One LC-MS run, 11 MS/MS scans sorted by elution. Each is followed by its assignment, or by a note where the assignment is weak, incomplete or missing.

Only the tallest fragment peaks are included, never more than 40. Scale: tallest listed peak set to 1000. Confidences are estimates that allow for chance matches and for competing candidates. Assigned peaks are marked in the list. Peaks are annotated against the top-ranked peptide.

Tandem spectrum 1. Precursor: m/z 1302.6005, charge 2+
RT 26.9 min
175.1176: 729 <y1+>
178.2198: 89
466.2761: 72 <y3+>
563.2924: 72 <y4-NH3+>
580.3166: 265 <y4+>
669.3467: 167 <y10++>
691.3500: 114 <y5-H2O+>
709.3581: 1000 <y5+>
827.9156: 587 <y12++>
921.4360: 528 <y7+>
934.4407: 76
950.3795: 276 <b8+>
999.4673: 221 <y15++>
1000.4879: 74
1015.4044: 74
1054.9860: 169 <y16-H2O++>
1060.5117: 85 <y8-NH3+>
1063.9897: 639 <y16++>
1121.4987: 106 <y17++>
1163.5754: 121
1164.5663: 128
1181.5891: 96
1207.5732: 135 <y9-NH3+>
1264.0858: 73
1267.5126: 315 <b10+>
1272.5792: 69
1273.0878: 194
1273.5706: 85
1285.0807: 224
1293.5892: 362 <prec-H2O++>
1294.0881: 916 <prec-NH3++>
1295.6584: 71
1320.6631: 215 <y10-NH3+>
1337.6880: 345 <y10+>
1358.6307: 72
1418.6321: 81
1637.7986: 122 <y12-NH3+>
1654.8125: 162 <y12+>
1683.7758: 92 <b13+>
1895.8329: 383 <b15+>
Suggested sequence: AYKDENNDVW[Dioxidation]LFRPDENYKR, 90%
Mass error: -6.8 ppm
Bond coverage: 10 of 19
Measured neutral mass: 2603.186 Da

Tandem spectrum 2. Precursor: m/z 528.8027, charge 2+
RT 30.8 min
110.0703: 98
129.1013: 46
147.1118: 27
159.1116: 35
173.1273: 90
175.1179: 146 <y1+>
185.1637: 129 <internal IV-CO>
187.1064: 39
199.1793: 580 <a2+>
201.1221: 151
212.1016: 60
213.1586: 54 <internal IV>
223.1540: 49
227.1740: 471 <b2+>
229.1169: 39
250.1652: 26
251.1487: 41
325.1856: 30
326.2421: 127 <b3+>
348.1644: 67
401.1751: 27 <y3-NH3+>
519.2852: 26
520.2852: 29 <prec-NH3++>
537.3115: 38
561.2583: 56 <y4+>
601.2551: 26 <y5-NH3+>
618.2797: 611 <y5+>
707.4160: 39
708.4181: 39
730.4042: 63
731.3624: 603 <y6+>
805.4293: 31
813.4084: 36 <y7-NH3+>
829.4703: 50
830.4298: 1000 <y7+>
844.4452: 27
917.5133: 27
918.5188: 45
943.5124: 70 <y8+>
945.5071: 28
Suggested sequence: IIVLGE[Methyl]NER, 85% or IIVLGENE[Methyl]R, 5%
These differ only in where the modification sits.
Mass error: -6.3 ppm
Bond coverage: 6 of 8
Measured neutral mass: 1055.591 Da

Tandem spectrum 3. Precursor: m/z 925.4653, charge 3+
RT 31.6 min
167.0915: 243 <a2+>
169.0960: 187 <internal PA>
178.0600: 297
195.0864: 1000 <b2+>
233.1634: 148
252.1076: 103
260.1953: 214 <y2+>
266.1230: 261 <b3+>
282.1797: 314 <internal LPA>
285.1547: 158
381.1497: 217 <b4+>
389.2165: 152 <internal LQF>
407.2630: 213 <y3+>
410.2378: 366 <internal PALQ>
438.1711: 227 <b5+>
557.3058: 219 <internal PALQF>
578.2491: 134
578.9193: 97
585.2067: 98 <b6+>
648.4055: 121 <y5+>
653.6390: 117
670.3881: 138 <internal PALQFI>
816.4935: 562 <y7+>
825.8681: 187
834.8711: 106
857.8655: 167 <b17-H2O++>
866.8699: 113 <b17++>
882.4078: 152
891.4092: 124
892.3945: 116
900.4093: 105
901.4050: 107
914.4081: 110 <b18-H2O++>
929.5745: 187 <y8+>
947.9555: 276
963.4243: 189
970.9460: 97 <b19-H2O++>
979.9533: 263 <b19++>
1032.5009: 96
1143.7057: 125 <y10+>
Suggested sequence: GHADGM[Oxidation]VSGAAHTTQH[Carbamidomethyl]TILPALQFIK, 20% or GHADGM[Oxidation]VSGAAH[Carbamidomethyl]TTQHTILPALQFIK, 20%
These differ only in where the modification sits.
Measured neutral mass: 2773.374 Da

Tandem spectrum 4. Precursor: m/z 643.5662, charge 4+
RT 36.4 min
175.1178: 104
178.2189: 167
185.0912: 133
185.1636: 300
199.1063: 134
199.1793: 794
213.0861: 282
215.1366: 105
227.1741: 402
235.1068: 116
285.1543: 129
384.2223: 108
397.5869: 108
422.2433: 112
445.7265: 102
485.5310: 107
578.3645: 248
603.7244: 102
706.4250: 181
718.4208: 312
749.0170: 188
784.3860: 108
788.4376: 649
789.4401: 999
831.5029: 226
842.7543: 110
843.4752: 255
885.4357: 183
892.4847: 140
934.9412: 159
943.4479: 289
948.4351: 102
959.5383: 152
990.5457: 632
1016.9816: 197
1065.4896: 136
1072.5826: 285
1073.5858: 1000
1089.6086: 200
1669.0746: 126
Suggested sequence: unidentified
Measured neutral mass: 2570.236 Da

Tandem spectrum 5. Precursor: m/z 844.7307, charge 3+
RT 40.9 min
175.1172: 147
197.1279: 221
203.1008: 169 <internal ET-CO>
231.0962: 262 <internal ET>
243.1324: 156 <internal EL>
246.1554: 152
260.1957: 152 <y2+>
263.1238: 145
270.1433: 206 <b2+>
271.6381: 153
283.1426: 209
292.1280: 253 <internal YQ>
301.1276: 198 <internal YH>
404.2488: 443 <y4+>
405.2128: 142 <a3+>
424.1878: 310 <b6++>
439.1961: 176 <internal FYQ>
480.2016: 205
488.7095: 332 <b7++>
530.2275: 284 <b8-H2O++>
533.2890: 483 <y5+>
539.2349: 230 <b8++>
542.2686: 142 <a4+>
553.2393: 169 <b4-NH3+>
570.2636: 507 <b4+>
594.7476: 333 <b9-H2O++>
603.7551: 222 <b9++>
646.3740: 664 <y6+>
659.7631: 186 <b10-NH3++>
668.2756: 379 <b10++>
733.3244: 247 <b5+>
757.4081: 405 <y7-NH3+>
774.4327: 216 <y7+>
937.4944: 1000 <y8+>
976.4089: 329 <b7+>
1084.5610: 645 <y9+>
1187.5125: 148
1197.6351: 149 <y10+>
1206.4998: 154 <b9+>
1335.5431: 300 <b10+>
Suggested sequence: [Delta:H(2)C(2)]-KDYHYNETEELFYQLEGSIK, 90%
Mass error: -6.1 ppm
Bond coverage: 15 of 19
Measured neutral mass: 2531.170 Da

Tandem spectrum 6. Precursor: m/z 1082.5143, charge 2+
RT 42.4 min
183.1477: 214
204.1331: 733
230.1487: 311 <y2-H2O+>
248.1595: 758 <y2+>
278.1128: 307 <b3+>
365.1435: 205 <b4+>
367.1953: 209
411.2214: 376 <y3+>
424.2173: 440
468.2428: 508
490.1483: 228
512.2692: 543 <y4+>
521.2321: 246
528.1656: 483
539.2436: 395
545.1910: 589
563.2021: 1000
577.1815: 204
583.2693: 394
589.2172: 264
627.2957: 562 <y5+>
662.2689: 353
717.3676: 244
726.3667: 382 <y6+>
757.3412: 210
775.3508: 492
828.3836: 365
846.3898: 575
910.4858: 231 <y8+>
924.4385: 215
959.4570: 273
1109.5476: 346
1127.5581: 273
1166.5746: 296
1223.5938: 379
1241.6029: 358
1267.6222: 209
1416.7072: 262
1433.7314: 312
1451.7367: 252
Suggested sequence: GGYSESPLGTPALALVDTYTK with an aluminium ion in place of three protons (+23.958 Da); the site is not settled, 40%
Measured neutral mass: 2163.014 Da

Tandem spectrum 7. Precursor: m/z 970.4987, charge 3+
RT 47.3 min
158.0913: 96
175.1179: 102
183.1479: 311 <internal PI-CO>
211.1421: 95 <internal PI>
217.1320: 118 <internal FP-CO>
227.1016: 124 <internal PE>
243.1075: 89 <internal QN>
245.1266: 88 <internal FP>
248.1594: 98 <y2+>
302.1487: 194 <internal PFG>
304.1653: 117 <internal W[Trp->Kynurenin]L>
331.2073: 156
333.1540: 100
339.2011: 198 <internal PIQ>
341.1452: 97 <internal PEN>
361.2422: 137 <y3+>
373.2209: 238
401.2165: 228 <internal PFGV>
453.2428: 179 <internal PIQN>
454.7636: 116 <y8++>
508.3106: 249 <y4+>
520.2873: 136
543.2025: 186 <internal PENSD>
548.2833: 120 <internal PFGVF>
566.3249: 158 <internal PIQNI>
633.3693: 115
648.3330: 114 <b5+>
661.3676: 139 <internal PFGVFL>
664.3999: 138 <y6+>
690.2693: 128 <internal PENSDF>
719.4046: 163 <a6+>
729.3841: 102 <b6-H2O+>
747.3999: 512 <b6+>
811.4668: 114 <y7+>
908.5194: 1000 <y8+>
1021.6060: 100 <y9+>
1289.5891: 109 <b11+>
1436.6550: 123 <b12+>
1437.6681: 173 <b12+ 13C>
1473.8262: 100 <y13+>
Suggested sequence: KSW[Trp->Kynurenin]LEVPENSDFPIQNIPFGVFLTK, 35%
Measured neutral mass: 2908.474 Da

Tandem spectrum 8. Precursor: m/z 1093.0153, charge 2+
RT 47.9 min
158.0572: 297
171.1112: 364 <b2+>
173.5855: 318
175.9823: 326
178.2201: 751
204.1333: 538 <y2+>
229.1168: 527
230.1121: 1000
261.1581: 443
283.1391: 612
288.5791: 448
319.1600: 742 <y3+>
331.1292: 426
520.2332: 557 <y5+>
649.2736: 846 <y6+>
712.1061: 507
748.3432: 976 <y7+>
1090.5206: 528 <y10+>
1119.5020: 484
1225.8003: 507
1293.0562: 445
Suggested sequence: GLLDYSMSEVTQIVESNN[Deamidated]GK, 90%
Mass error: -4.4 ppm
Bond coverage: 7 of 19
Measured neutral mass: 2184.016 Da

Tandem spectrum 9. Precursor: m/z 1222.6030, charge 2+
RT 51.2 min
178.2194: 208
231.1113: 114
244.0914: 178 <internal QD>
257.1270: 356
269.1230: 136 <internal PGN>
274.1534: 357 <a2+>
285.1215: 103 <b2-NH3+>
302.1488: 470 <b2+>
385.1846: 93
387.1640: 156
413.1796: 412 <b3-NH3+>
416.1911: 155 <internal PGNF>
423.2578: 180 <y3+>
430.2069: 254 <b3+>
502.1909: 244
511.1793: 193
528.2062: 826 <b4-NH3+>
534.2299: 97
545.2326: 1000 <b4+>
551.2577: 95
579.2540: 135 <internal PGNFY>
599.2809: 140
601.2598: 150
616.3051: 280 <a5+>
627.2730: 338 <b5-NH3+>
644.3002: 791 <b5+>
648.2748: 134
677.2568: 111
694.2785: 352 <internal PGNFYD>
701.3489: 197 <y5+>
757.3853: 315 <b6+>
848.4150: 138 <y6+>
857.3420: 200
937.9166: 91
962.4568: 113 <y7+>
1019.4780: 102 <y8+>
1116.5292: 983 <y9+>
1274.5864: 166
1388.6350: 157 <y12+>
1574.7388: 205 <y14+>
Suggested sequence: [Delta:H(2)C(2)]-QFQDVLLSVNGTPGNFYDYLK, 90%
Mass error: -5.9 ppm
Bond coverage: 13 of 20
Measured neutral mass: 2443.191 Da

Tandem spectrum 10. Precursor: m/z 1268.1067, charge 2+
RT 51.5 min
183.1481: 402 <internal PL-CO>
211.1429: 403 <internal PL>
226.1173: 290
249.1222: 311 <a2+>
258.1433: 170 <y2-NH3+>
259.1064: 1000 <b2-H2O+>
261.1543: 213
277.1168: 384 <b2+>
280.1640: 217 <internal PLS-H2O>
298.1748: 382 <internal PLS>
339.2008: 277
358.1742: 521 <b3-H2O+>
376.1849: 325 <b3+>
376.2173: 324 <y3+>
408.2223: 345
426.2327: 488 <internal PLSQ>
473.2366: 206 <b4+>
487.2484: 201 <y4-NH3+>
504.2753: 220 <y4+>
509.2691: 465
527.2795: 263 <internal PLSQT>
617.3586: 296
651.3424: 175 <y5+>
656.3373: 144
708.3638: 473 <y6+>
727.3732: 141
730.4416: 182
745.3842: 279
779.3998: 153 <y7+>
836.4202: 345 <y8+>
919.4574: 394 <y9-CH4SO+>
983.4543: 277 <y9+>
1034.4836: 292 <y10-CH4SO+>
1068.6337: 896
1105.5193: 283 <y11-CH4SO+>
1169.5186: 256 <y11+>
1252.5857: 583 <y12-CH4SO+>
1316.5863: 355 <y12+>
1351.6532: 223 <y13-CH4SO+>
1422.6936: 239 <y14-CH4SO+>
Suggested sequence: [Delta:H(2)C(2)]-YSVPLSQTFAVFADM[Oxidation]GAGFQTQK, 90%
Mass error: -6.4 ppm
Bond coverage: 12 of 22
Measured neutral mass: 2534.199 Da

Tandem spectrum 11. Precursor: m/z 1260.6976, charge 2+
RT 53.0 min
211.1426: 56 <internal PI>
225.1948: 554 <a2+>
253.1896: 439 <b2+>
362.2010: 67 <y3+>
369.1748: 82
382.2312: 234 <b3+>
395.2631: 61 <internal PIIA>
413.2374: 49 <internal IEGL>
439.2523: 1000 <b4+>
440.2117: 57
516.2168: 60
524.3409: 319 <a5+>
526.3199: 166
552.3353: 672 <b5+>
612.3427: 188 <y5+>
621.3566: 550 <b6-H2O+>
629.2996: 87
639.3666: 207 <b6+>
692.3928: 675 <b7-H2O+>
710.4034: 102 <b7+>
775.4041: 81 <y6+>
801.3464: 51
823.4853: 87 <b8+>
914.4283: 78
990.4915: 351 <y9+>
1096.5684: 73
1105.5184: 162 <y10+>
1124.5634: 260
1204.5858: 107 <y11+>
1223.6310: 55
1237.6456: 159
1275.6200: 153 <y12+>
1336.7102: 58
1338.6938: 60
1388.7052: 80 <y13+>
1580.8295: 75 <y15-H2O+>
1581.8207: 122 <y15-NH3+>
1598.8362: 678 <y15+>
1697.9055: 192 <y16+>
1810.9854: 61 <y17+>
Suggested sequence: [Delta:H(2)C(2)]-LIEGLSAIVPIIAVDGGTYHITNK, 90%
Mass error: -7.6 ppm
Bond coverage: 16 of 23
Measured neutral mass: 2519.381 Da

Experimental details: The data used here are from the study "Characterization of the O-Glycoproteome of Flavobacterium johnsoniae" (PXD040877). In terms of species, the sample is from Flavobacterium johnsoniae UW101. The study characterises the O-glycoproteome of the gliding Bacteroidota bacterium Flavobacterium johnsoniae, identifying glycosylation sites and the major glycan structure. Cells were fractionated into membrane (cell envelope), soluble and culture fluid fractions. Each fraction was separated by SDS-PAGE into 12 bands and analysed. Experimental condition: strain: UW101; material: soluble fraction; extract: SDS-PAGE gel bands, trypsin digest. Digested with trypsin. Instrument of acquisition: Orbitrap Fusion Lumos.